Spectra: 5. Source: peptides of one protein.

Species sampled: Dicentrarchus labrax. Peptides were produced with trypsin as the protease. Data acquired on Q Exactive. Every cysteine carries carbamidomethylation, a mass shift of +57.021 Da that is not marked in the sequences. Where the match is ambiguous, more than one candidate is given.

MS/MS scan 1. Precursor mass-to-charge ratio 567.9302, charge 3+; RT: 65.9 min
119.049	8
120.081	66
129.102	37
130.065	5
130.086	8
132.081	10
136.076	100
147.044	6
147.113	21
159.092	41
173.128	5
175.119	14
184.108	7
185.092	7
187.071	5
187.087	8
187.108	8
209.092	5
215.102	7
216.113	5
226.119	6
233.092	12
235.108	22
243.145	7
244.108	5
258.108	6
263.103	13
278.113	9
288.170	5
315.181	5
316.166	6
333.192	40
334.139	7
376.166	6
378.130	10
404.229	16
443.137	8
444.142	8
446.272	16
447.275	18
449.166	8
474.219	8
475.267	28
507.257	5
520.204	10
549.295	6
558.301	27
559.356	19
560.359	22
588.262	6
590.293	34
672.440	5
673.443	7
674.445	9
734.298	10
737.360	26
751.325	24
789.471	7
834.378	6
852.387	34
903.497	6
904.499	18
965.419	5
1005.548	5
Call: YNKTEDVDFDAAWK (prob. 99%)
Annotation:
119.049	8	?
120.081	66	Imm-F
129.102	37	y1-H2O
130.065	5	?
130.086	8	y1-NH3
132.081	10	?
136.076	100	Imm-Y
147.044	6	?
147.113	21	y1
159.092	41	Imm-W
173.128	5	?
175.119	14	?
184.108	7	?
185.092	7	?
187.071	5	internal DA
187.087	8	?
187.108	8	internal DV-CO
209.092	5	?
215.102	7	internal DV
216.113	5	?
226.119	6	?
233.092	12	?
235.108	22	internal DF-CO
243.145	7	internal NK
244.108	5	?
258.108	6	internal DAA
263.103	13	internal DF
278.113	9	b2
288.170	5	?
315.181	5	y2-H2O
316.166	6	y2-NH3
333.192	40	y2
334.139	7	internal FDA
376.166	6	b6^2+
378.130	10	internal DFD
404.229	16	y3
443.137	8	?
444.142	8	?
446.272	16	?
447.275	18	?
449.166	8	internal DFDA
474.219	8	internal KTED
475.267	28	y4
507.257	5	b4
520.204	10	?
549.295	6	?
558.301	27	?
559.356	19	?
560.359	22	?
588.262	6	?
590.293	34	y5
672.440	5	?
673.443	7	?
674.445	9	?
734.298	10	b6-NH3
737.360	26	y6
751.325	24	b6
789.471	7	?
834.378	6	y7-H2O
852.387	34	y7
903.497	6	?
904.499	18	?
965.419	5	b8
1005.548	5	?

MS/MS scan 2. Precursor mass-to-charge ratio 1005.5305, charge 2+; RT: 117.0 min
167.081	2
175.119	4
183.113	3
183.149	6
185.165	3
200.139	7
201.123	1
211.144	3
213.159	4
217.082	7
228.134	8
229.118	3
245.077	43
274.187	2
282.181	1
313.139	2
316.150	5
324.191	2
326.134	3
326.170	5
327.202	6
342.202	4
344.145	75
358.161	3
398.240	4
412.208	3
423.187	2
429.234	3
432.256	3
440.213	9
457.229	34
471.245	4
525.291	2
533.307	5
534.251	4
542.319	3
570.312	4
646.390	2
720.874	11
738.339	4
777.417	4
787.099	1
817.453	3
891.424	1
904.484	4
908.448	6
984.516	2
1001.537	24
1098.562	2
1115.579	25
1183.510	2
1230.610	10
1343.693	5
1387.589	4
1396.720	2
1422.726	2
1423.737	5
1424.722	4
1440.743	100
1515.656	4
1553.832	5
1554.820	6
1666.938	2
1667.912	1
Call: DEVLLPLDNPSGNITGTVR (prob. 99%)
Annotation:
167.081	2	?
175.119	4	y1
183.113	3	internal TV-H2O
183.149	6	internal LP-CO
185.165	3	internal VL-CO
200.139	7	?
201.123	1	internal TV
211.144	3	internal LP
213.159	4	internal VL
217.082	7	a2
228.134	8	?
229.118	3	internal EV
245.077	43	b2
274.187	2	y2
282.181	1	?
313.139	2	?
316.150	5	a3
324.191	2	internal EVL-H2O
326.134	3	b3-H2O
326.170	5	internal PLD
327.202	6	?
342.202	4	internal EVL
344.145	75	b3
358.161	3	?
398.240	4	?
412.208	3	?
423.187	2	?
429.234	3	a4
432.256	3	y4
440.213	9	internal PLDN
457.229	34	b4
471.245	4	?
525.291	2	?
533.307	5	y5
534.251	4	?
542.319	3	a5
570.312	4	b5
646.390	2	y6
720.874	11	y14^2+
738.339	4	?
777.417	4	y15^2+
787.099	1	?
817.453	3	y8
891.424	1	?
904.484	4	y9
908.448	6	?
984.516	2	y10-NH3
1001.537	24	y10
1098.562	2	y11-NH3
1115.579	25	y11
1183.510	2	?
1230.610	10	y12
1343.693	5	y13
1387.589	4	?
1396.720	2	?
1422.726	2	y14-H2O
1423.737	5	?
1424.722	4	?
1440.743	100	y14
1515.656	4	?
1553.832	5	y15
1554.820	6	?
1666.938	2	?
1667.912	1	?
Probably co-isolated: NIVAVGAGFCDGLGFGDNTK/2 at m/z 1006.48, with b2 228.134, b3 327.202, b4 398.240, y5 534.251, y7 738.339, y9 908.448, y11 1183.510, y13 1387.589, y15 1515.656

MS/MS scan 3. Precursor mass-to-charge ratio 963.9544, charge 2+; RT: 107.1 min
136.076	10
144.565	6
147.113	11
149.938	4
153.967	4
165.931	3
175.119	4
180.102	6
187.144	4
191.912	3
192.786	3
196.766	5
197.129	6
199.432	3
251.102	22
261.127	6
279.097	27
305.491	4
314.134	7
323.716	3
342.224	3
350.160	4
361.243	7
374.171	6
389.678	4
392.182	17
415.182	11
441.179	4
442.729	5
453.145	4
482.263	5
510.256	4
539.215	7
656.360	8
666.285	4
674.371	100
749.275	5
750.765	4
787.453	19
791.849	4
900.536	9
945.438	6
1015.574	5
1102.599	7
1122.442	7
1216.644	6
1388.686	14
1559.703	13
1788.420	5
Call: DYLM(ox)GDNSDIIPTDTIK (prob. 99%)
Annotation:
136.076	10	Imm-Y
144.565	6	?
147.113	11	y1
149.938	4	?
153.967	4	?
165.931	3	?
175.119	4	?
180.102	6	?
187.144	4	?
191.912	3	?
192.786	3	?
196.766	5	?
197.129	6	?
199.432	3	?
251.102	22	a2
261.127	6	internal LM(ox)
279.097	27	b2
305.491	4	?
314.134	7	internal PTD
323.716	3	?
342.224	3	?
350.160	4	?
361.243	7	y3
374.171	6	b3-H2O
389.678	4	?
392.182	17	b3
415.182	11	internal PTDT
441.179	4	?
442.729	5	?
453.145	4	?
482.263	5	?
510.256	4	?
539.215	7	b4
656.360	8	y6-H2O
666.285	4	?
674.371	100	y6
749.275	5	?
750.765	4	?
787.453	19	y7
791.849	4	?
900.536	9	y8
945.438	6	?
1015.574	5	y9
1102.599	7	y10
1122.442	7	b10-H2O
1216.644	6	y11
1388.686	14	y13
1559.703	13	?
1788.420	5	?

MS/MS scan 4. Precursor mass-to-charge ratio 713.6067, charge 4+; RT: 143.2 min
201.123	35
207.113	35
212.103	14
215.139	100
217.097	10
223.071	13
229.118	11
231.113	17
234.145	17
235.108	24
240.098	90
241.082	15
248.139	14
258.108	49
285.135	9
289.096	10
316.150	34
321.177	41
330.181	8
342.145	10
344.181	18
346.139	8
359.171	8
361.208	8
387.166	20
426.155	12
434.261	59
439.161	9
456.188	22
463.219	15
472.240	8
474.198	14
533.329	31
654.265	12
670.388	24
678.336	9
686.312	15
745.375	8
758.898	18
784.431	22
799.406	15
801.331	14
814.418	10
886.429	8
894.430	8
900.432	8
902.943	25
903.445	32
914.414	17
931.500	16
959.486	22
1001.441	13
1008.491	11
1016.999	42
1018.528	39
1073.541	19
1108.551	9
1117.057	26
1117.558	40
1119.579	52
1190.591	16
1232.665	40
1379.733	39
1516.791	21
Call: TIEQFSLDICQHFLTSFNHVLSSK (prob. 99%)
Annotation:
201.123	35	internal SL
207.113	35	internal FS-CO
212.103	14	?
215.139	100	b2
217.097	10	internal FS-H2O
223.071	13	?
229.118	11	internal LD
231.113	17	?
234.145	17	y2
235.108	24	internal FS
240.098	90	internal EQ-H2O
241.082	15	?
248.139	14	?
258.108	49	internal EQ
285.135	9	internal HF
289.096	10	internal CQ
316.150	34	internal SLD
321.177	41	y3
330.181	8	?
342.145	10	?
344.181	18	b3
346.139	8	?
359.171	8	?
361.208	8	?
387.166	20	?
426.155	12	internal CQH
434.261	59	y4
439.161	9	?
456.188	22	?
463.219	15	internal FSLD
472.240	8	b4
474.198	14	?
533.329	31	y5
654.265	12	?
670.388	24	y6
678.336	9	y17^3+
686.312	15	?
745.375	8	?
758.898	18	y13^2+
784.431	22	y7
799.406	15	?
801.331	14	?
814.418	10	y14-NH3^2+
886.429	8	?
894.430	8	y15-NH3^2+
900.432	8	?
902.943	25	y15^2+
903.445	32	y15^2+ M+1
914.414	17	?
931.500	16	y8
959.486	22	y16^2+
1001.441	13	?
1008.491	11	y17-NH3^2+
1016.999	42	y17^2+
1018.528	39	y9
1073.541	19	y18^2+
1108.551	9	y19-NH3^2+
1117.057	26	y19^2+
1117.558	40	y19^2+ M+1
1119.579	52	y10
1190.591	16	y20^2+
1232.665	40	y11
1379.733	39	y12
1516.791	21	y13

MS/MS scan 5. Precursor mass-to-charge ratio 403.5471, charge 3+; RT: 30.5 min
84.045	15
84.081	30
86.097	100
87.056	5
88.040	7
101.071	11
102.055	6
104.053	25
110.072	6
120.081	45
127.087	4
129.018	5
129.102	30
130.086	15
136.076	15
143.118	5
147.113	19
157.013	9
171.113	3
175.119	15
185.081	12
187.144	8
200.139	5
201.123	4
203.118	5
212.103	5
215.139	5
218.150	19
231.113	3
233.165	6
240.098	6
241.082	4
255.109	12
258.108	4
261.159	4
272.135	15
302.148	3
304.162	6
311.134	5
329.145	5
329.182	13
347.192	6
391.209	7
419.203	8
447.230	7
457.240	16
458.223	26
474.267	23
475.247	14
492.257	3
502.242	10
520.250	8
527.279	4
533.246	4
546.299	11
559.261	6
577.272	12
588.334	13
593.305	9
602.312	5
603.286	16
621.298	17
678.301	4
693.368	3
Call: DRFTTLQEAK (prob. 99%)
Annotation:
84.045	15	Imm-E-H2O
84.081	30	Imm-K-NH3
86.097	100	Imm-L/I
87.056	5	?
88.040	7	a1
101.071	11	Imm-Q
102.055	6	Imm-E
104.053	25	?
110.072	6	?
120.081	45	Imm-F
127.087	4	?
129.018	5	?
129.102	30	y1-H2O
130.086	15	y1-NH3
136.076	15	?
143.118	5	?
147.113	19	y1
157.013	9	?
171.113	3	?
175.119	15	?
185.081	12	?
187.144	8	internal TL-CO
200.139	5	y2-H2O
201.123	4	y2-NH3
203.118	5	?
212.103	5	?
215.139	5	internal TL
218.150	19	y2
231.113	3	?
233.165	6	?
240.098	6	internal QE-H2O
241.082	4	?
255.109	12	b2-NH3
258.108	4	internal QE
261.159	4	?
272.135	15	b2
302.148	3	b5-H2O^2+
304.162	6	?
311.134	5	internal QEA-H2O
329.145	5	internal QEA
329.182	13	y3-H2O
347.192	6	y3
391.209	7	a3
419.203	8	b3
447.230	7	?
457.240	16	y4-H2O
458.223	26	y4-NH3
474.267	23	?
475.247	14	y4
492.257	3	a4
502.242	10	b4-H2O
520.250	8	b4
527.279	4	?
533.246	4	?
546.299	11	?
559.261	6	?
577.272	12	?
588.334	13	y5
593.305	9	a5
602.312	5	?
603.286	16	b5-H2O
621.298	17	b5
678.301	4	?
693.368	3	?

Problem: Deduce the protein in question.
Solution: Uricase (uox, A0A8C4IAE6).

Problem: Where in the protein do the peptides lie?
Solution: DYLMGDNSDIIPTDTIK (51-67), TIEQFSLDICQHFLTSFNHVLSSK (81-104), DRFTTLQEAK (171-180), YNKTEDVDFDAAWK (194-207), DEVLLPLDNPSGNITGTVR (274-292).

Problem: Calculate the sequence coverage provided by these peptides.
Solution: They account for 84 of the protein's 299 residues (28%).